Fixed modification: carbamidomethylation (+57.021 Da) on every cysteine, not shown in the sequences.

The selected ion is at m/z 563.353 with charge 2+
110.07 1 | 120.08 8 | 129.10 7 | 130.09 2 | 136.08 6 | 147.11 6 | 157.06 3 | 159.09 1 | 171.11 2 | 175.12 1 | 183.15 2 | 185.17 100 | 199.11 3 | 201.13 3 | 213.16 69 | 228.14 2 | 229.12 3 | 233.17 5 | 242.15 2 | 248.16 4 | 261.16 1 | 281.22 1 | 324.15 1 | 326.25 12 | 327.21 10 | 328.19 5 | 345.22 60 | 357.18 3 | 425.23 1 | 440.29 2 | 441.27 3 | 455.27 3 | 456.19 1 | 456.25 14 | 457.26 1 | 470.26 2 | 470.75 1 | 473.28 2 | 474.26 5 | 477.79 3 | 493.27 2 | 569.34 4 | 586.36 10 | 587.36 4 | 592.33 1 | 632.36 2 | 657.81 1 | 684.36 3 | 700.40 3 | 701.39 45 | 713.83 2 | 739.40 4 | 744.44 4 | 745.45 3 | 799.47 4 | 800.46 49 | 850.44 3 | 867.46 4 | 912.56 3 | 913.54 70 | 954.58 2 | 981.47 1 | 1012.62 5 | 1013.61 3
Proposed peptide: LVIVN[+0.9840]LQPTK 0.99
PTMs: deamidation on N5
Calculated mass: 1124.6805 Da
Share of listed intensity explained: 83%
Backbone bonds with an ion: 8 of 9
From protein: NAD-dependent protein deacylase sirtuin-6 (SIRT6, Q8N6T7)
Position in protein: 236-245
Protein's organism: Homo sapiens
Neutral mass: 1124.691 Da
Order not shown by the fragments: L1-V2
Peaks accounted for:
ion	m/z
y(1)	147.11
y(2)	248.16
y(3)	345.22
y(4)	473.28
y(5)	586.36
y(6)	701.39
y(7)	800.46
y(8)	913.54
b(2)	213.16
b(3)	326.25
y(1)-H2O	129.10
y(1)-NH3	130.09
y(3)-H2O	327.21
y(3)-NH3	328.19
y(4)-H2O	455.27
y(4)-NH3	456.25
y(5)-NH3	569.34
y(6)-NH3	684.36
a(2)	185.17
internal PT-CO	171.11
internal PT	199.11
internal N[+0.9840]L-CO	201.13
internal N[+0.9840]L	229.12
internal LQ	242.15
internal N[+0.9840]LQ	357.18
internal IVN[+0.9840]L	441.27

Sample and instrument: Species: Homo sapiens. The proteins underwent trypsin digestion. Fragmented by HCD.